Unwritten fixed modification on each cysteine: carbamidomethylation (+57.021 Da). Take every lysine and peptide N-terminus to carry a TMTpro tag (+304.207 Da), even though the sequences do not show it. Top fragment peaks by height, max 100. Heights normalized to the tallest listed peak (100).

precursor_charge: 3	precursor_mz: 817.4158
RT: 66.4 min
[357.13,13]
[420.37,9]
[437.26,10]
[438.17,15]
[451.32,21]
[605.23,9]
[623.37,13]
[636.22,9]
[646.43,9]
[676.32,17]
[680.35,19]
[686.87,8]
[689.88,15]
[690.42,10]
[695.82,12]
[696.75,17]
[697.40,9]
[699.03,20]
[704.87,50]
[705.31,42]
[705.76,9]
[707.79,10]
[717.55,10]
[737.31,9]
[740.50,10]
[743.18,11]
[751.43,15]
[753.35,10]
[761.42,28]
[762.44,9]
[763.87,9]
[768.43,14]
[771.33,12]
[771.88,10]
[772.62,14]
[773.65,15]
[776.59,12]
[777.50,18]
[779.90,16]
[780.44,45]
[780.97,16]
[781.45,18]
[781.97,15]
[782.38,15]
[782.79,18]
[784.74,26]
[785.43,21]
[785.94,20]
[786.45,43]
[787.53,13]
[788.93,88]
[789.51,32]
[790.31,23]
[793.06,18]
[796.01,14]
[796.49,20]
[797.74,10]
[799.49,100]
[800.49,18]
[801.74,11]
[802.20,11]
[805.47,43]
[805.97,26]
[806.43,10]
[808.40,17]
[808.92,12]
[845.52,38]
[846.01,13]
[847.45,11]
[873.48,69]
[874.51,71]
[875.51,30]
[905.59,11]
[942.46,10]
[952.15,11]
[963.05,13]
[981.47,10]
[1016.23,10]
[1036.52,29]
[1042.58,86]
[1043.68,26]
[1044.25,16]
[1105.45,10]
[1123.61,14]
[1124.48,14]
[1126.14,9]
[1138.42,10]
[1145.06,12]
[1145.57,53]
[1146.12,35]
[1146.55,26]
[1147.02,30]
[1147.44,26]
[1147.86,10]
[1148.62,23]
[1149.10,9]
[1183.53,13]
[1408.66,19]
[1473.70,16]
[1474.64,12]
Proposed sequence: LEEPTPAPSTSYSPQADSLR
Confidence in the match: very strong, 99%
Formula: C100[13C]7H169N25[15N]2O38 | Calculated mass: 2449.2297 Da | Precursor error: -1.7 ppm | Share of listed intensity explained: 28% | Backbone bonds with an ion: 8 of 19 | Protein match: Tight junction protein 1 (TJP1, Q07157) | Location: 956-975 | Species: Homo sapiens
Peak assignments:
* 788.93 = y15^2+
* 1042.58 = b7
* 874.51 = b5
* 873.48 = y8
* 704.87 = y13^2+
* 786.45 = y7
* 875.51 = b5 isotope
* 1036.52 = y9
* 1043.68 = b7 isotope
* 1408.66 = y13
* 676.32 = b3
* 768.43 = y7-H2O
* 1123.61 = y10
* 787.53 = y7 isotope
* 740.50 = y14^2+

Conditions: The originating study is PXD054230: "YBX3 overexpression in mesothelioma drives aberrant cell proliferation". The sample originates from Homo sapiens. Recorded for this sample: material: cultured cells; extract: OOPS interface (RNA-bound proteins); mixed conditions: mesothelioma patient-derived cell lines 7T, 8T, 13T and healthy primary control cells. Digestion was done with trypsin. Run on Orbitrap Fusion Lumos, fragmented with CID. The fragment scans are low resolution (about ±0.5 m/z).